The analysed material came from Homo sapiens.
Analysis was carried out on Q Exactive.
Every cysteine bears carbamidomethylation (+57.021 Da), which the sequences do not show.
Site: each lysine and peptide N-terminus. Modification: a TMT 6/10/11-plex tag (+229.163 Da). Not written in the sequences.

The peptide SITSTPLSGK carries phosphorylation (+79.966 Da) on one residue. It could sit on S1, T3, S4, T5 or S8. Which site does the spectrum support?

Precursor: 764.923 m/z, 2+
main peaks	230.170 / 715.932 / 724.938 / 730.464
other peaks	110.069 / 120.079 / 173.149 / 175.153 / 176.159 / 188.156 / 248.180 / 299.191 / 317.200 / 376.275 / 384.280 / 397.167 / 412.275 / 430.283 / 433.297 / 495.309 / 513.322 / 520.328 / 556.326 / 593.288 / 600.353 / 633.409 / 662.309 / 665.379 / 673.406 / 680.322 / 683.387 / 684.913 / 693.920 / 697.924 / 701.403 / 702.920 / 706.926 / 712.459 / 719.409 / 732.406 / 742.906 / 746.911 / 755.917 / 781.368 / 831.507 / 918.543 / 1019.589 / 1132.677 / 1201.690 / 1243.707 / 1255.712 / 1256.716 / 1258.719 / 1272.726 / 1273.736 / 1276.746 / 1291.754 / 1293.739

b1 at 397.167, y8 at 1019.589 and y9 at 1132.677 will fit S1 but will not fit T3. Fits S1, not S4: b1 at 397.167, y7 at 918.543 and y8 at 1019.589. Supporting ion data: b1 at 397.167, y7 at 918.543 and y8 at 1019.589. Fit: S1, not T5. site: S1 | peptide: S[Phospho]ITSTPLSGK.

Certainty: 99%
Peak labels:
cleaved tag	230.170
y1	376.275
b1	397.167
b2-H3PO4	412.275
y2	433.297
b3-H3PO4	513.322
y3	520.328
b3-H2O	593.288
b4-H3PO4	600.353
y4	633.409
b4-H2O	680.322
b5-H3PO4	701.403
y5-H2O	712.459
p-H3PO4^2+	715.932
y5	730.464
p-H2O^2+	755.917
b5-H2O	781.368
y6	831.507
y7	918.543
y8	1019.589
y9	1132.677